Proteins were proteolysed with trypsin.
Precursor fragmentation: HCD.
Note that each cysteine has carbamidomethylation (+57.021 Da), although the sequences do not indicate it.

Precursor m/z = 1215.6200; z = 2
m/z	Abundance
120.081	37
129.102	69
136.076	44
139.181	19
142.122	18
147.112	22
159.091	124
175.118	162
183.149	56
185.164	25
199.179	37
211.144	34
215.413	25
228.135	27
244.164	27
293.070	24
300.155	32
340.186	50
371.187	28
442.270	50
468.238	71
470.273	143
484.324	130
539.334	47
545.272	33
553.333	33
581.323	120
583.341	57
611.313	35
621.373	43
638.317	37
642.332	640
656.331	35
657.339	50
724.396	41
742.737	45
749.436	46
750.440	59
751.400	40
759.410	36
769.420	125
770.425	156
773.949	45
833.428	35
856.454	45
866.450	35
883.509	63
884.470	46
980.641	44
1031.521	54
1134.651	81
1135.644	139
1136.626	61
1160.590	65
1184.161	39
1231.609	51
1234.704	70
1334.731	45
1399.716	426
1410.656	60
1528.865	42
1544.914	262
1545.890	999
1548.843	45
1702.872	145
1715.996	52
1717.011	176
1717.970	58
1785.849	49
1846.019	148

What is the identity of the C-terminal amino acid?
R (arginine).

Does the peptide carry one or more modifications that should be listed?
Yes, this peptide carries oxidation on M6.

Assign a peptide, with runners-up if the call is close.
1. PLEQLM(ox)GVFPAASGNFLPPSWR - 0.90

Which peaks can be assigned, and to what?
[(120.081, "F immonium"), (159.091, "W immonium"), (175.118, "y1"), (183.149, "a2"), (211.144, "b2"), (340.186, "b3"), (468.238, "b4"), (545.272, "y4"), (553.333, "a5"), (581.323, "b5"), (642.332, "y5"), (856.454, "a8"), (866.450, "b8-H2O"), (884.470, "b8"), (1031.521, "b9"), (1160.590, "y10"), (1231.609, "y11"), (1399.716, "y13"), (1702.872, "y16")]

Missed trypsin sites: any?
No missed cleavages.

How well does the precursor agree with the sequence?
Since the calculated m/z is 1215.6174, the error works out to +2.2 ppm.

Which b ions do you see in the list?
b2, b3, b4, b5, b8 and b9.